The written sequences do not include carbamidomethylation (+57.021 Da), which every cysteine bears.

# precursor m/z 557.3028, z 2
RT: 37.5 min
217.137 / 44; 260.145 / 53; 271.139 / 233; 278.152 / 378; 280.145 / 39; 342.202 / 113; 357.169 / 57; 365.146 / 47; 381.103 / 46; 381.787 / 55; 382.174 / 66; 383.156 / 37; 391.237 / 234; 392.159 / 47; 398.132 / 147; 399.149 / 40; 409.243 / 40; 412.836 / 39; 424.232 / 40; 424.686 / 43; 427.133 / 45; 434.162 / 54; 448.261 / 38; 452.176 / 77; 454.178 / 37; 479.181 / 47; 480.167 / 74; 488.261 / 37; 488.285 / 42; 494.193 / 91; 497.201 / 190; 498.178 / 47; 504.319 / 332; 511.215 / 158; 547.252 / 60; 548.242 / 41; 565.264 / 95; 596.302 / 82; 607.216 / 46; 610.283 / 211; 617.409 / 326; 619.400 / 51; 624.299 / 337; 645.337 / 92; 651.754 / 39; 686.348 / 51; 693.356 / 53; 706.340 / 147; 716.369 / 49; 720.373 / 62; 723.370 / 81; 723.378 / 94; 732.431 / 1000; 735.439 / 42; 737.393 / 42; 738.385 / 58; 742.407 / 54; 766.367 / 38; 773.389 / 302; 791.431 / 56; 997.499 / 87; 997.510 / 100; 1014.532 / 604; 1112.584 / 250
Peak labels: 278.152 (y2); 391.237 (y3); 504.319 (y4); 617.409 (y5); 732.431 (y6); 1014.532 (y9); 382.174 (b4); 497.201 (b5); 610.283 (b6); 723.370 (b7); 260.145 (y2-H2O); 997.499 (y9-NH3); 365.146 (b4-NH3); 479.181 (b5-H2O); 480.167 (b5-NH3); 706.340 (b7-NH3); 342.202 (int DLL); 398.132 (int D[Dehydrated]GQD)
Putative IDs:
  VD[Dehydrated]GQDLLIMK (prob. 0.85)
Calculated mass: 1112.5900 Da
Backbone bonds with an ion: 6 of 9
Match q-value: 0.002
Species: Caulobacter vibrioides
Measured neutral mass: 1112.591 Da
Order not shown by the fragments: D2-Q4, M9-K10

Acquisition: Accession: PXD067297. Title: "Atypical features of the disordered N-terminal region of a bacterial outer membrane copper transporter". Sample origin: Caulobacter vibrioides NA1000. Sample conditions: strain: NA1000; medium: PYE. enzyme=trypsin. Spectra from timsTOF Pro.